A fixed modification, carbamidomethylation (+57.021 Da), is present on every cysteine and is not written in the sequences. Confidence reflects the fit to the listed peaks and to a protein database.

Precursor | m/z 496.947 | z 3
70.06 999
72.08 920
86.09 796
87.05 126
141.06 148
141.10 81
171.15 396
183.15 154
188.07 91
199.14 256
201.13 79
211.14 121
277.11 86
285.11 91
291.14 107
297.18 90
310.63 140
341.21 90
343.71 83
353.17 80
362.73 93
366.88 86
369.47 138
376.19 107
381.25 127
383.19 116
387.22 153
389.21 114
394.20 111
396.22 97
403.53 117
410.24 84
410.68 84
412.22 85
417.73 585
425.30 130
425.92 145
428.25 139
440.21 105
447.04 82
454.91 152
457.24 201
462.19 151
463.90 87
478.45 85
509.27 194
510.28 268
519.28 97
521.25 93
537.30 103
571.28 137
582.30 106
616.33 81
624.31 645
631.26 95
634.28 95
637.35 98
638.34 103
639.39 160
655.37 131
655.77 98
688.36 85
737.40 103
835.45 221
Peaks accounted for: imm P (70.06) | imm V (72.08) | imm L/I (86.09) | y4 (624.31) | y6++ (417.73) | a2 (171.15) | b2 (199.14) | b5 (428.25) | b7 (655.37) | imm N (87.05) | b7-NH3 (638.34) | y5 (737.40) | b7-H2O (637.35) | internal SLNP (412.22) | b5-H2O (410.24)
Shortlist:
* VVAASLNPIDYK(+43.01)R - 40%
Observed mass: 1487.819 Da

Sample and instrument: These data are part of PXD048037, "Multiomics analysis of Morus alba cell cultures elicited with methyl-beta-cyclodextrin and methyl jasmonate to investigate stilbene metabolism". This sample is of Morus alba origin. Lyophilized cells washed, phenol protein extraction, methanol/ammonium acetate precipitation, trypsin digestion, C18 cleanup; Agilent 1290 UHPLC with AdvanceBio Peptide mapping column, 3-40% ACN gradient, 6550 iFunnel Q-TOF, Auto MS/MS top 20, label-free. Sample conditions: material: suspension culture cells; extract: total protein, phenol extraction, tryptic digest. Proteolysis: trypsin. Instrument and fragmentation method: 6550 iFunnel Q-TOF LC/MS, CID.